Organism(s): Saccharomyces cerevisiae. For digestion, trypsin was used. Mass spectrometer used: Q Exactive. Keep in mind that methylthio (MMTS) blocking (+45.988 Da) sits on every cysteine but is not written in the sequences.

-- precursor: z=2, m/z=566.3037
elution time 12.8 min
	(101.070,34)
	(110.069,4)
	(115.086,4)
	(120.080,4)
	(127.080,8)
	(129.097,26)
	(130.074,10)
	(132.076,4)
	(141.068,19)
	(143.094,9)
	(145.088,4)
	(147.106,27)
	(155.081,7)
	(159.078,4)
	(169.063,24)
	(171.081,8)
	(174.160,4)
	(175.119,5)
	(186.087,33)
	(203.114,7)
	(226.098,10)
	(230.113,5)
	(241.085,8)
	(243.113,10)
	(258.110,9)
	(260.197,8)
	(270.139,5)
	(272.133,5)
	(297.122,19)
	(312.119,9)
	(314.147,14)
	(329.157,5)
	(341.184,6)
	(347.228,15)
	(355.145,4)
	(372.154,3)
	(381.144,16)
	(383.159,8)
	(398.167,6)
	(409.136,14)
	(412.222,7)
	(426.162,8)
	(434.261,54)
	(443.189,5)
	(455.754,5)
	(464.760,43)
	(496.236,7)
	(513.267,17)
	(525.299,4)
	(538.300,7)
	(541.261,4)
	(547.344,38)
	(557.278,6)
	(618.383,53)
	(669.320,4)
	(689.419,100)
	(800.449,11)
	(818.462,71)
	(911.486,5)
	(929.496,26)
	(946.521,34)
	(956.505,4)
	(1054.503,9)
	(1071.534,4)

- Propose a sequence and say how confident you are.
  ANQEAAISSIK - 99%

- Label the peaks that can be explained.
  Imm-Q (101.070), b2-NH3 (169.063), b2 (186.087), int. QE-CO (230.113), int. QE (258.110), y2 (260.197), b3-NH3 (297.122), b3 (314.147), y3 (347.228), int. NQE (372.154), b4-NH3 (426.162), y4 (434.261), b4 (443.189), y9-H2O 2+ (464.760), y5 (547.344), y6 (618.383), y7 (689.419), y8-H2O (800.449), y8 (818.462), y9-NH3 (929.496), y9 (946.521)

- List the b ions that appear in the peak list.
  b2, b3 and b4.

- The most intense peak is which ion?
  Ion: y7. m/z: 689.419. Corresponds to the last 7 residues (AAISSIK), charge 1+.